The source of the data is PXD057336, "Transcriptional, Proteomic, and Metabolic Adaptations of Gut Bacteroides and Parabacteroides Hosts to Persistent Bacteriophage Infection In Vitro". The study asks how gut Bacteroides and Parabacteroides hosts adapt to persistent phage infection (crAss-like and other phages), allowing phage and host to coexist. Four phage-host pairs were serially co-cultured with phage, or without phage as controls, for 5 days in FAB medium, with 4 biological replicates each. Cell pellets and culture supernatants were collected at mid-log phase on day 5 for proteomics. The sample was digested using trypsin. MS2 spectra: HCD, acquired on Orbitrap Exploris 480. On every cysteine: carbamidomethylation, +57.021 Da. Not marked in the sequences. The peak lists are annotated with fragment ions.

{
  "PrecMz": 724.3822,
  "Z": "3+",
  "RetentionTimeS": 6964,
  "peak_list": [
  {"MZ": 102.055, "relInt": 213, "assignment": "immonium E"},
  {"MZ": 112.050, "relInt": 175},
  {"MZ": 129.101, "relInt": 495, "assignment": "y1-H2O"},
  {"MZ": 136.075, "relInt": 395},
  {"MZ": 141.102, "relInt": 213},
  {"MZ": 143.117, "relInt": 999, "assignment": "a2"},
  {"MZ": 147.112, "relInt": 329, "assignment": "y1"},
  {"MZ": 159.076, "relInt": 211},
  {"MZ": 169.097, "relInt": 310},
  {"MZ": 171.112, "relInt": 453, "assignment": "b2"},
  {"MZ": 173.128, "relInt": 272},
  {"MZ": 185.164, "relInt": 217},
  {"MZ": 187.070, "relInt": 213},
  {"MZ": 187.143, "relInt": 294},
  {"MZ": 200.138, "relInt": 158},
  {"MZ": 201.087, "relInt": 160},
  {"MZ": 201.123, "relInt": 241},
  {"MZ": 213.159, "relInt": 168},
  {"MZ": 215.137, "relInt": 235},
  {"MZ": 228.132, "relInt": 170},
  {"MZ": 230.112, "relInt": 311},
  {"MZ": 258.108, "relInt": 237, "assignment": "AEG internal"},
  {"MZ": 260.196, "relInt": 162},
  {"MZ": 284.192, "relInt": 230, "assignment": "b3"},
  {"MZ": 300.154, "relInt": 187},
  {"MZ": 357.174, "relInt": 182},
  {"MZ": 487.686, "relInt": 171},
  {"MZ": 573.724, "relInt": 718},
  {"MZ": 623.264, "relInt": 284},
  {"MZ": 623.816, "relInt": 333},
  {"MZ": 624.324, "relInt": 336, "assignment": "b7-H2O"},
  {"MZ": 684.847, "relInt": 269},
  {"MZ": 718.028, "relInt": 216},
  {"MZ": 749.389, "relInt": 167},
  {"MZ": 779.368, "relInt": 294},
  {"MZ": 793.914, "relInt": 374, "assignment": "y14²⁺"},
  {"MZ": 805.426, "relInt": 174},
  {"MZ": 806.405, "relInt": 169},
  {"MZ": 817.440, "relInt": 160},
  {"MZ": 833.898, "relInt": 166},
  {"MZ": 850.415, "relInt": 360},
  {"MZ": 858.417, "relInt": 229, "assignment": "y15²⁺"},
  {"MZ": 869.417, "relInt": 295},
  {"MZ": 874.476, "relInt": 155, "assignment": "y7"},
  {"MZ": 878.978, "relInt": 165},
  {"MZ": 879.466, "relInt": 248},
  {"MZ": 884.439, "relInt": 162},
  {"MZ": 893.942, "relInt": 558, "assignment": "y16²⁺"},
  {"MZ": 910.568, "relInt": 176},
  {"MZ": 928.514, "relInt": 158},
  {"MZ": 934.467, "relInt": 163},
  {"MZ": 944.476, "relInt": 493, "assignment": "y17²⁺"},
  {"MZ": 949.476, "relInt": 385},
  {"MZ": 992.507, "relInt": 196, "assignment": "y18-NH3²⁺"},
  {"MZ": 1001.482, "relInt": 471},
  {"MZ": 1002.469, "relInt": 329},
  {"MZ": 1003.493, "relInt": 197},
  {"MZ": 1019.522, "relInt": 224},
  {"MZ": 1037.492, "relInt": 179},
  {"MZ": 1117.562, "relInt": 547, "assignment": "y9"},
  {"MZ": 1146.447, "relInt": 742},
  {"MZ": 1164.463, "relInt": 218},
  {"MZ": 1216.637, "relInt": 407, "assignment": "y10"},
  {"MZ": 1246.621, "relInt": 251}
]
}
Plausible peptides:
#1 GILTAEGAEIVNEENWGLKK (highly likely, 90%)
Elemental formula: C96H155N25O32; Monoisotopic mass: 2170.1270 Da; Mass error: -1.0 ppm; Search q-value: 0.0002; Taxon: Bacteroides intestinalis; Measured neutral mass: 2170.125 Da; Order taken from the database: G1-I2, G7-I10, N12-E13, E14-K19